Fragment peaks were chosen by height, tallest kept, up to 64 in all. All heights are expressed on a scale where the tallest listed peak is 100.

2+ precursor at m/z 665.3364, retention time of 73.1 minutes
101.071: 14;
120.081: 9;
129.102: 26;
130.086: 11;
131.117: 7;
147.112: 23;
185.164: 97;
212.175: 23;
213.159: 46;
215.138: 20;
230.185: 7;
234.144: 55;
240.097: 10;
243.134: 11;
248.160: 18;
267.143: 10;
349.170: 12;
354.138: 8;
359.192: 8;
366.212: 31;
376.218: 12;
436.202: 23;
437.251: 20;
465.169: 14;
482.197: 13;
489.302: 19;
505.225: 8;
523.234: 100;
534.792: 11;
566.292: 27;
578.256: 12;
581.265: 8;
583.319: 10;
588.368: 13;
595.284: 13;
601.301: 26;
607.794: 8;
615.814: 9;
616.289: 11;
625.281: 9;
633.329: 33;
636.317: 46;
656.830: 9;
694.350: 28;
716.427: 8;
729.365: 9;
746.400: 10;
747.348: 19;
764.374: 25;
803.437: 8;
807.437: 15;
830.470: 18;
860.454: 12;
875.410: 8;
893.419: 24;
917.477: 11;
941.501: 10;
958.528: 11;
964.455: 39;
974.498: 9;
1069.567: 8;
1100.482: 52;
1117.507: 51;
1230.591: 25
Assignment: VLH[Oxidation]AEQISSDSK - probable
Modifications: oxidation on H3
Monoisotopic mass: 1328.6572 Da
Mass error: +0.8 ppm
Bonds covered: 11 of 11
Source protein: DNA polymerase III subunit gamma/tau (dnaX, Q9KT51)
Protein positions: 190-201
Peak assignments: 523.234 y5 | 185.164 a2 | 234.144 y2 | 1100.482 y10-NH3 | 1117.507 y10 | 636.317 y6 | 213.159 b2 | 964.455 y9 | 366.212 b3 | 694.350 b6 | 566.292 b5 | 129.102 y1-H2O | 1230.591 y11 | 764.374 y7 | 893.419 y8 | 147.112 y1 | 436.202 y4 | 437.251 b4 | 747.348 y7-NH3 | 807.437 b7 | 101.071 imm(Q) | 482.197 int H[Oxidation]AEQ | 349.170 y3 | 130.086 y1-NH3 | 267.143 int LH[Oxidation] | 505.225 y5-H2O | 875.410 y8-H2O | 354.138 int H[Oxidation]AE

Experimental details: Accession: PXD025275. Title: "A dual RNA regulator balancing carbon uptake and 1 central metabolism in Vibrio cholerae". This sample is of Vibrio cholerae O1 biovar El Tor str. N16961 origin. Conditions of this sample: material: cell lysate immunoprecipitate; genotype: wild type with SPA-tagged vcdP over-expression plasmid; treatment: anti-FLAG pull-down; medium: LB; time: mid-log phase. Cleaved with trypsin. How were the spectra acquired? On Q Exactive Plus, using HCD.